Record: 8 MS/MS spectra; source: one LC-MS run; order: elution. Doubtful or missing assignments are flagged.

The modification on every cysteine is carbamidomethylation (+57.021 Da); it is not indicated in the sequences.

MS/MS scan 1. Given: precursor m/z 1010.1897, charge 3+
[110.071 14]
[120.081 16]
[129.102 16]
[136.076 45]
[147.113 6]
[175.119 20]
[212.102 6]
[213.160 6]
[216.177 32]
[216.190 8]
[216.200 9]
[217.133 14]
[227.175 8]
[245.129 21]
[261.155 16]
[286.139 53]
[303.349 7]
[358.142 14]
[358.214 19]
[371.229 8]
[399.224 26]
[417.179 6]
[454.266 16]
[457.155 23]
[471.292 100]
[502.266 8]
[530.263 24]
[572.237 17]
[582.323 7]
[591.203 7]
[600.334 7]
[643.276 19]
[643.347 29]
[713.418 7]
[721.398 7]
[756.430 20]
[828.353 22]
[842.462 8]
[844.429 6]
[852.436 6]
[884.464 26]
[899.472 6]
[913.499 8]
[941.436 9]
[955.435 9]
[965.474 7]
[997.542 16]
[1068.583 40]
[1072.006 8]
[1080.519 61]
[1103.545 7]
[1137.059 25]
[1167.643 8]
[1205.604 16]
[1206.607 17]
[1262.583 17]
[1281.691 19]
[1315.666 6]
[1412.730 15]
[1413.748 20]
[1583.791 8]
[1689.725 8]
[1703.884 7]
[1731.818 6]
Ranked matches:
1) ADVIMILLPDEN(+0.98)QKEIYEAEIEPNLK, probability 90%
Annotated peaks:
[110.071 14] ?
[120.081 16] ?
[129.102 16] y1-H2O
[136.076 45] immonium Y
[147.113 6] y1
[175.119 20] ?
[212.102 6] int PN
[213.160 6] int VI
[216.177 32] ?
[216.190 8] ?
[216.200 9] ?
[217.133 14] ?
[227.175 8] int IL
[245.129 21] int IM
[261.155 16] ?
[286.139 53] b3
[303.349 7] ?
[358.142 14] ?
[358.214 19] int IMI
[371.229 8] a4
[399.224 26] b4
[417.179 6] ?
[454.266 16] y4-NH3
[457.155 23] int PDEN(+0.98)
[471.292 100] y4
[502.266 8] a5
[530.263 24] b5
[572.237 17] ?
[582.323 7] y5-H2O
[591.203 7] ?
[600.334 7] y5
[643.276 19] ?
[643.347 29] b6
[713.418 7] y6
[721.398 7] ?
[756.430 20] b7
[828.353 22] ?
[842.462 8] y7
[844.429 6] ?
[852.436 6] ?
[884.464 26] ?
[899.472 6] ?
[913.499 8] y8
[941.436 9] ?
[955.435 9] ?
[965.474 7] y16-H2O++
[997.542 16] ?
[1068.583 40] ?
[1072.006 8] y18-NH3++
[1080.519 61] y18++
[1103.545 7] ?
[1137.059 25] y19++
[1167.643 8] ?
[1205.604 16] y10
[1206.607 17] b21-NH3++
[1262.583 17] ?
[1281.691 19] ?
[1315.666 6] y22++
[1412.730 15] y24-H2O++
[1413.748 20] ?
[1583.791 8] ?
[1689.725 8] ?
[1703.884 7] y14
[1731.818 6] ?

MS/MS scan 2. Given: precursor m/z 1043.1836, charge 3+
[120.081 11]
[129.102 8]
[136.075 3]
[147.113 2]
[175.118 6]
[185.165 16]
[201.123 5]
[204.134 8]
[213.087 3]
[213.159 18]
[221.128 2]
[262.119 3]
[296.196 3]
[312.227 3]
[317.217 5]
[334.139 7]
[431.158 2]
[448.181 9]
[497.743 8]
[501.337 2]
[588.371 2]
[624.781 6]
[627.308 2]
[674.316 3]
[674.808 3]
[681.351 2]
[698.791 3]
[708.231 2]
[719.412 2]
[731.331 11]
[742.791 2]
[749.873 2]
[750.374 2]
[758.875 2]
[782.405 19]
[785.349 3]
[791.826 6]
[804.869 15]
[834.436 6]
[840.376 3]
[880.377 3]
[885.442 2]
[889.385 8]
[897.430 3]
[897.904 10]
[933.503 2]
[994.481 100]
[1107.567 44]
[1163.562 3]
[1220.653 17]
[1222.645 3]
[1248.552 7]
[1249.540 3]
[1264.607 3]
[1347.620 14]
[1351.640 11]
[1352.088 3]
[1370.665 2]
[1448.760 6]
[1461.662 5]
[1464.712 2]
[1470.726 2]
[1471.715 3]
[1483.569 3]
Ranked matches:
1) IVVSDAYHSEMVNFSDLIIPDTTYLER, probability 90%
Annotated peaks:
[120.081 11] immonium F
[129.102 8] ?
[136.075 3] immonium Y
[147.113 2] ?
[175.118 6] y1
[185.165 16] a2
[201.123 5] ?
[204.134 8] ?
[213.087 3] int PD
[213.159 18] b2
[221.128 2] ?
[262.119 3] int NF
[296.196 3] ?
[312.227 3] b3
[317.217 5] ?
[334.139 7] ?
[431.158 2] ?
[448.181 9] ?
[497.743 8] y8++
[501.337 2] ?
[588.371 2] ?
[624.781 6] ?
[627.308 2] ?
[674.316 3] ?
[674.808 3] ?
[681.351 2] y5
[698.791 3] ?
[708.231 2] ?
[719.412 2] ?
[731.331 11] ?
[742.791 2] ?
[749.873 2] ?
[750.374 2] ?
[758.875 2] ?
[782.405 19] y6
[785.349 3] ?
[791.826 6] ?
[804.869 15] ?
[834.436 6] ?
[840.376 3] b15++
[880.377 3] ?
[885.442 2] b8
[889.385 8] b16-NH3++
[897.430 3] y7
[897.904 10] b16++
[933.503 2] ?
[994.481 100] y8
[1107.567 44] y9
[1163.562 3] ?
[1220.653 17] y10
[1222.645 3] ?
[1248.552 7] ?
[1249.540 3] ?
[1264.607 3] ?
[1347.620 14] b24-NH3++
[1351.640 11] ?
[1352.088 3] ?
[1370.665 2] ?
[1448.760 6] y12
[1461.662 5] ?
[1464.712 2] ?
[1470.726 2] ?
[1471.715 3] ?
[1483.569 3] ?

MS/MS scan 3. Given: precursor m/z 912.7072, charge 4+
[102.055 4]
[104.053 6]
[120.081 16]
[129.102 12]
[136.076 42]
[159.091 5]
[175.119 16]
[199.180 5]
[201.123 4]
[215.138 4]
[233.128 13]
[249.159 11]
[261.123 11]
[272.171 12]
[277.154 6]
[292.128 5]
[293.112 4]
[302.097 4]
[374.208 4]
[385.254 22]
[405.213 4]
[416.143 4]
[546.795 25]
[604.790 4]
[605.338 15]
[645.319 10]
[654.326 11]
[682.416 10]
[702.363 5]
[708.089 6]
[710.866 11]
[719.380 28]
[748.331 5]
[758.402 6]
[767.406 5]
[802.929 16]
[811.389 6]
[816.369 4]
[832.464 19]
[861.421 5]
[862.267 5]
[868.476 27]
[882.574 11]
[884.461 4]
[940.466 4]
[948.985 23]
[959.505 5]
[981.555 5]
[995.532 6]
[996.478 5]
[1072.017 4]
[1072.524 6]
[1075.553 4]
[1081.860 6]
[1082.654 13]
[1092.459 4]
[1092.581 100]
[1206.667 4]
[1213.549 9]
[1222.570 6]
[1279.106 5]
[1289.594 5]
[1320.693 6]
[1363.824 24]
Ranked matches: no confident match

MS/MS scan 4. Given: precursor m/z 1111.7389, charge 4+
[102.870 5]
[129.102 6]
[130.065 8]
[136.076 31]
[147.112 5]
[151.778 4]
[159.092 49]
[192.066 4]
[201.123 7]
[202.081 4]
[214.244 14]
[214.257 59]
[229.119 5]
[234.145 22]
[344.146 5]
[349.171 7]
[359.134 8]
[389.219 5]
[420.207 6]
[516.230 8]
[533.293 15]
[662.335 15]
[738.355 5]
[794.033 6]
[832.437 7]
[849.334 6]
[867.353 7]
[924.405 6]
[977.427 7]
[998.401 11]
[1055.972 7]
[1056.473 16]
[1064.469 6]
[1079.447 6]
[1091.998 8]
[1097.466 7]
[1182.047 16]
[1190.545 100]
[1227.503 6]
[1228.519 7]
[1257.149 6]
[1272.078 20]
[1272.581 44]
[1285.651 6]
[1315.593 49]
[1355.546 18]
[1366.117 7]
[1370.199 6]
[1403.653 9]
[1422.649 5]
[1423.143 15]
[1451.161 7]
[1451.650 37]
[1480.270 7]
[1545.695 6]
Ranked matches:
1) LDDTAGFM(+15.99)MVEEWGDVSYPTAFGMEDKSPEEEAVELADSK selected as M+2, probability 90%
2) LDDTAGFMM(+15.99)VEEWGDVSYPTAFGMEDKSPEEEAVELADSK selected as M+2, probability 10%
Annotated peaks (best match):
[102.870 5] ?
[129.102 6] y1-H2O
[130.065 8] ?
[136.076 31] immonium Y
[147.112 5] y1
[151.778 4] ?
[159.092 49] immonium W
[192.066 4] ?
[201.123 7] a2
[202.081 4] ?
[214.244 14] ?
[214.257 59] ?
[229.119 5] b2
[234.145 22] y2
[344.146 5] b3
[349.171 7] y3
[359.134 8] int WGD
[389.219 5] ?
[420.207 6] y4
[516.230 8] b5
[533.293 15] y5
[662.335 15] y6
[738.355 5] ?
[794.033 6] y22+++
[832.437 7] y8
[849.334 6] ?
[867.353 7] b8
[924.405 6] ?
[977.427 7] ?
[998.401 11] b9
[1055.972 7] y19++
[1056.473 16] y19++ isotope
[1064.469 6] ?
[1079.447 6] b10-H2O
[1091.998 8] ?
[1097.466 7] b10
[1182.047 16] ?
[1190.545 100] y22++
[1227.503 6] ?
[1228.519 7] ?
[1257.149 6] ?
[1272.078 20] y23++
[1272.581 44] y23++ isotope
[1285.651 6] ?
[1315.593 49] y24++
[1355.546 18] b12
[1366.117 7] ?
[1370.199 6] ?
[1403.653 9] y13
[1422.649 5] y26++
[1423.143 15] y26++ isotope
[1451.161 7] y27++
[1451.650 37] ?
[1480.270 7] ?
[1545.695 6] ?

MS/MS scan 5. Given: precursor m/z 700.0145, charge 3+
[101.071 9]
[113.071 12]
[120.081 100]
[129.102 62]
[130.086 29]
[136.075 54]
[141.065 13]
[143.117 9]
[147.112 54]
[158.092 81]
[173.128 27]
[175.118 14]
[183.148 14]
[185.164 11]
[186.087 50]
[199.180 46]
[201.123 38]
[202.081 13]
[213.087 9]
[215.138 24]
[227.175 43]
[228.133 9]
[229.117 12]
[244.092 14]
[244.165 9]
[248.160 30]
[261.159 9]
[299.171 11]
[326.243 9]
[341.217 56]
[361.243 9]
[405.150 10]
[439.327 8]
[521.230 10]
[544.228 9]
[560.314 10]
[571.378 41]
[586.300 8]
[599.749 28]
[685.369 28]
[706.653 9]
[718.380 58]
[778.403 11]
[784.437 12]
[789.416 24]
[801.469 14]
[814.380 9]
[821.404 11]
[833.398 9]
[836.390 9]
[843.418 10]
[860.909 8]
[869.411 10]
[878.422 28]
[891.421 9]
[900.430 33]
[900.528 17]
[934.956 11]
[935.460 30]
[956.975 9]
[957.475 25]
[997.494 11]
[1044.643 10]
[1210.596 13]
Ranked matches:
1) NALDELDFLEVETPIITK with a calcium ion in place of two protons (+37.947 Da); the site is not settled, probability 90%
Annotated peaks:
[101.071 9] ?
[113.071 12] ?
[120.081 100] immonium F
[129.102 62] y1-H2O
[130.086 29] y1-NH3
[136.075 54] ?
[141.065 13] ?
[143.117 9] ?
[147.112 54] y1
[158.092 81] a2
[173.128 27] ?
[175.118 14] ?
[183.148 14] ?
[185.164 11] ?
[186.087 50] b2
[199.180 46] ?
[201.123 38] ?
[202.081 13] ?
[213.087 9] ?
[215.138 24] ?
[227.175 43] ?
[228.133 9] ?
[229.117 12] ?
[244.092 14] ?
[244.165 9] ?
[248.160 30] y2
[261.159 9] ?
[299.171 11] b3
[326.243 9] ?
[341.217 56] ?
[361.243 9] y3
[405.150 10] ?
[439.327 8] ?
[521.230 10] ?
[544.228 9] ?
[560.314 10] ?
[571.378 41] y5
[586.300 8] ?
[599.749 28] ?
[685.369 28] ?
[706.653 9] ?
[718.380 58] ?
[778.403 11] y13++
[784.437 12] y7-NH3
[789.416 24] ?
[801.469 14] y7
[814.380 9] ?
[821.404 11] ?
[833.398 9] ?
[836.390 9] ?
[843.418 10] ?
[860.909 8] ?
[869.411 10] ?
[878.422 28] ?
[891.421 9] y15-H2O++
[900.430 33] y15++
[900.528 17] ?
[934.956 11] ?
[935.460 30] ?
[956.975 9] y16++
[957.475 25] ?
[997.494 11] ?
[1044.643 10] ?
[1210.596 13] ?

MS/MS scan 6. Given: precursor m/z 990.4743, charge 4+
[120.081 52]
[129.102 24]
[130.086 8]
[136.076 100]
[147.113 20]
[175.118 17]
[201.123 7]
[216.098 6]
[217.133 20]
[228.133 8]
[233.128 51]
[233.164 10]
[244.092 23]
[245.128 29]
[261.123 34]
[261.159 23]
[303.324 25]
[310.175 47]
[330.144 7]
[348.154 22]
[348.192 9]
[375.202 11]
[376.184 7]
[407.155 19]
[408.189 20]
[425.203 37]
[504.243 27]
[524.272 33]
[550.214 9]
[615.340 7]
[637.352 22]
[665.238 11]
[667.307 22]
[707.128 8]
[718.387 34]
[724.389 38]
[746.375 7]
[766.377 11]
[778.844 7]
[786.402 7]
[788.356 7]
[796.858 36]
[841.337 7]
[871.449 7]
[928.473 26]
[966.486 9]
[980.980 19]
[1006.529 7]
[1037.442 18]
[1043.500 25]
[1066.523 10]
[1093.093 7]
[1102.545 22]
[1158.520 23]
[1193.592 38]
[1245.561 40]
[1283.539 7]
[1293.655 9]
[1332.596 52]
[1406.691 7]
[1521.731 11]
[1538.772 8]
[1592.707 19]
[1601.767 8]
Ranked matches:
1) FLNEYVQNCINTVHILPFYPYSSDDGFSIVDYK selected as M+1, probability 95%
Annotated peaks:
[120.081 52] immonium F
[129.102 24] y1-H2O
[130.086 8] y1-NH3
[136.076 100] immonium Y
[147.113 20] y1
[175.118 17] ?
[201.123 7] int TV
[216.098 6] int NT
[217.133 20] int PF-CO
[228.133 8] int LN
[233.128 51] int YP-CO
[233.164 10] a2
[244.092 23] int NE
[245.128 29] int PF
[261.123 34] int YP
[261.159 23] b2
[303.324 25] ?
[310.175 47] y2
[330.144 7] int PYS-H2O
[348.154 22] int PYS
[348.192 9] int FSI
[375.202 11] b3
[376.184 7] ?
[407.155 19] int NEY
[408.189 20] int PFY
[425.203 37] y3
[504.243 27] b4
[524.272 33] y4
[550.214 9] int PYSSD
[615.340 7] ?
[637.352 22] y5
[665.238 11] int PYSSDD
[667.307 22] b5
[707.128 8] ?
[718.387 34] ?
[724.389 38] y6
[746.375 7] ?
[766.377 11] b6
[778.844 7] ?
[786.402 7] ?
[788.356 7] ?
[796.858 36] y14++
[841.337 7] ?
[871.449 7] y7
[928.473 26] y8
[966.486 9] ?
[980.980 19] ?
[1006.529 7] ?
[1037.442 18] ?
[1043.500 25] y9
[1066.523 10] ?
[1093.093 7] ?
[1102.545 22] ?
[1158.520 23] y10
[1193.592 38] ?
[1245.561 40] y11
[1283.539 7] ?
[1293.655 9] ?
[1332.596 52] y12
[1406.691 7] ?
[1521.731 11] ?
[1538.772 8] ?
[1592.707 19] y14
[1601.767 8] ?

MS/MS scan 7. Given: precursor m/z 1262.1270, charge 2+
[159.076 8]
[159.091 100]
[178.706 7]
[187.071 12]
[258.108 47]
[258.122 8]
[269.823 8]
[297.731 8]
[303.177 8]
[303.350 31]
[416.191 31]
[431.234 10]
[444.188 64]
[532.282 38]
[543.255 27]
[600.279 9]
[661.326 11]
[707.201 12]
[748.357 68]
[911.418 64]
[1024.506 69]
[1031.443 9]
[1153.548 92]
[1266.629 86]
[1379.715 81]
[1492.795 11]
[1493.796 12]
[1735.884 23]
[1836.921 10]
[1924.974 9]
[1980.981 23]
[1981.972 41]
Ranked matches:
1) EAAWVGSTDQIVIELYSETQQR, probability 85%
2) other, probability 15%
Annotated peaks:
[159.076 8] ?
[159.091 100] immonium W
[178.706 7] ?
[187.071 12] ?
[258.108 47] ?
[258.122 8] int AW
[269.823 8] ?
[297.731 8] ?
[303.177 8] y2
[303.350 31] ?
[416.191 31] ?
[431.234 10] y3
[444.188 64] ?
[532.282 38] y4
[543.255 27] ?
[600.279 9] ?
[661.326 11] y5
[707.201 12] ?
[748.357 68] y6
[911.418 64] y7
[1024.506 69] y8
[1031.443 9] ?
[1153.548 92] y9
[1266.629 86] y10
[1379.715 81] ?
[1492.795 11] ?
[1493.796 12] ?
[1735.884 23] ?
[1836.921 10] ?
[1924.974 9] ?
[1980.981 23] ?
[1981.972 41] ?

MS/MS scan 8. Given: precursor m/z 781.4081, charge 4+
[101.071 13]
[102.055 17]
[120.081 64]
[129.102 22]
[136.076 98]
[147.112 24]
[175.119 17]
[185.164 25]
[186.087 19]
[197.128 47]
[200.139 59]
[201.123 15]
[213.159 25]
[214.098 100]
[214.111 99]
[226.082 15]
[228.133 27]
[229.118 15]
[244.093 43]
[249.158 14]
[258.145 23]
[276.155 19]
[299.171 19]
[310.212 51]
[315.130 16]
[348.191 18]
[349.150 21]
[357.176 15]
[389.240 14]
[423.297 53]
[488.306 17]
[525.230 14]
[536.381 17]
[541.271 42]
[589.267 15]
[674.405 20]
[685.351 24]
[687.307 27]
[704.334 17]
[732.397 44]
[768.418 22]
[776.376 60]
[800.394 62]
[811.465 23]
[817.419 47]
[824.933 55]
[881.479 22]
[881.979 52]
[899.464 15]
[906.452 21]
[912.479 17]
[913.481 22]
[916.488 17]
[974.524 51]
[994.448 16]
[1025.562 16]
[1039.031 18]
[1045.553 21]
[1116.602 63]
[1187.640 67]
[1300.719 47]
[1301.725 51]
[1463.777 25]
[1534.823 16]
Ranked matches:
1) NLQNAYLVEANELNAYLAAAYHSVVIEK selected as M+2, probability 95%
Annotated peaks:
[101.071 13] immonium Q
[102.055 17] immonium E
[120.081 64] ?
[129.102 22] y1-H2O
[136.076 98] immonium Y
[147.112 24] y1
[175.119 17] ?
[185.164 25] int LV-CO
[186.087 19] int NA
[197.128 47] ?
[200.139 59] a2
[201.123 15] int VE-CO
[213.159 25] int LV
[214.098 100] ?
[214.111 99] ?
[226.082 15] int NE-H2O
[228.133 27] b2
[229.118 15] int VE
[244.093 43] int NE
[249.158 14] ?
[258.145 23] y2-H2O
[276.155 19] y2
[299.171 19] int LNA
[310.212 51] ?
[315.130 16] int EAN
[348.191 18] int AYL
[349.150 21] int NAY
[357.176 15] int NEL
[389.240 14] y3
[423.297 53] ?
[488.306 17] y4
[525.230 14] ?
[536.381 17] ?
[541.271 42] b5
[589.267 15] ?
[674.405 20] y6
[685.351 24] ?
[687.307 27] b6-NH3
[704.334 17] b6
[732.397 44] y13++
[768.418 22] ?
[776.376 60] ?
[800.394 62] b7-NH3
[811.465 23] y7
[817.419 47] b7
[824.933 55] y15++
[881.479 22] y16++
[881.979 52] y16++ isotope
[899.464 15] b8-NH3
[906.452 21] ?
[912.479 17] ?
[913.481 22] ?
[916.488 17] b8
[974.524 51] y8
[994.448 16] ?
[1025.562 16] ?
[1039.031 18] ?
[1045.553 21] ?
[1116.602 63] y10
[1187.640 67] y11
[1300.719 47] y12
[1301.725 51] y12 isotope
[1463.777 25] y13
[1534.823 16] y14

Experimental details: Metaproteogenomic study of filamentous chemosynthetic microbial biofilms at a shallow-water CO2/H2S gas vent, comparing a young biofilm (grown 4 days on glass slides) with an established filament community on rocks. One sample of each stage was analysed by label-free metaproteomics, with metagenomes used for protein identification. Conditions of this sample: organism: microbial mat metagenome (Epsilon- and Gammaproteobacteria); material: filamentous microbial biofilm; setting: shallow-water marine gas vent, about 3 m depth; extract: total protein, Laemmli buffer and urea, in-gel trypsin digest; method: label-free nanoLC-MS/MS, C18, Q Exactive HF, data-dependent acquisition. Proteins were subjected to digestion with trypsin.